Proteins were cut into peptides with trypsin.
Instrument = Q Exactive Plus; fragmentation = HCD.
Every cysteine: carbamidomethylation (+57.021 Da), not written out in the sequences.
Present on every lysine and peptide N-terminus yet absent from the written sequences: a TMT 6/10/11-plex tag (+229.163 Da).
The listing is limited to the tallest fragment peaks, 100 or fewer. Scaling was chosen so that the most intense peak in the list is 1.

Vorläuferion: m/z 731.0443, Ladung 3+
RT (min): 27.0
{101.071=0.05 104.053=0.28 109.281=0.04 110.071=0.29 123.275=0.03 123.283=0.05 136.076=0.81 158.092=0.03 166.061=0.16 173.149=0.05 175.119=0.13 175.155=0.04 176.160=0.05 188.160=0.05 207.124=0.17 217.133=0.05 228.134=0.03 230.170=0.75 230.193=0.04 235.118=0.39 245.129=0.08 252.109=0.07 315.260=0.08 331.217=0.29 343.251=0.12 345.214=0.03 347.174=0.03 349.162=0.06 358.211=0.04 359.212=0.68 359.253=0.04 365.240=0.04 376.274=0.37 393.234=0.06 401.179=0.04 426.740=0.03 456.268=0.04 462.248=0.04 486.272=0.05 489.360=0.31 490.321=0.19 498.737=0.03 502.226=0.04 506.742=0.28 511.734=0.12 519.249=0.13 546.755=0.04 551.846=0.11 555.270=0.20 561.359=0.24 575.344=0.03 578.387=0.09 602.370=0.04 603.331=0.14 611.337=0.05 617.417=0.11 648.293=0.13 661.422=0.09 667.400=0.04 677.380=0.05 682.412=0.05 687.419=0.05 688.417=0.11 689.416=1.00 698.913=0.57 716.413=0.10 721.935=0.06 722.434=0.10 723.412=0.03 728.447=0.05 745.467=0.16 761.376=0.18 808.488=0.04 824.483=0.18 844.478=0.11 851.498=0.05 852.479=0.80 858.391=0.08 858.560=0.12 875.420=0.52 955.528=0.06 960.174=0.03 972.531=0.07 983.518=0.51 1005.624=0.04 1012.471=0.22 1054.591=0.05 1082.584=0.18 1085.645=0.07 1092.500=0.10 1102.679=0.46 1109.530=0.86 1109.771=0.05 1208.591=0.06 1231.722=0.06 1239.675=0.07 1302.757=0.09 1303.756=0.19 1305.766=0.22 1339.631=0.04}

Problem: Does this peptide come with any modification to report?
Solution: None.

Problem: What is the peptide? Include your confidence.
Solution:
- IFAQYMVPHNLETNER: 0.99

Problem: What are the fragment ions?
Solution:
175.119	y1
519.249	y4
648.293	y5
761.376	y6
875.420	y7
1012.471	y8
506.742	y8(2+)
1109.530	y9
555.270	y9(2+)
1208.591	y10
1339.631	y11
343.251	b1
490.321	b2
561.359	b3
689.416	b4
852.479	b5
983.518	b6
1082.584	b7
158.092	y1-NH3
401.179	y3-NH3
502.226	y4-NH3
858.391	y7-NH3
1092.500	y9-NH3
546.755	y9-NH3(2+)
315.260	a1
661.422	a4
824.483	a5
955.528	a6
1054.591	a7
207.124	PH-CO internal
228.134	NL internal
235.118	PH internal
252.109	HN internal
349.162	PHN internal
462.248	PHNL internal
101.071	immonium Q
104.053	immonium M
110.071	immonium H
136.076	immonium Y
230.170	whole tag

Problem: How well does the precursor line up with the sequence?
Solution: The calculated m/z equals 731.0438; accordingly, the error equals +0.7 ppm.

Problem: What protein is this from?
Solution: Sister chromatid cohesion protein PDS5 homolog B (PDS5B, Q5F3U9), residues 458 to 473.

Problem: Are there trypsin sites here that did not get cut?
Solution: No missed sites.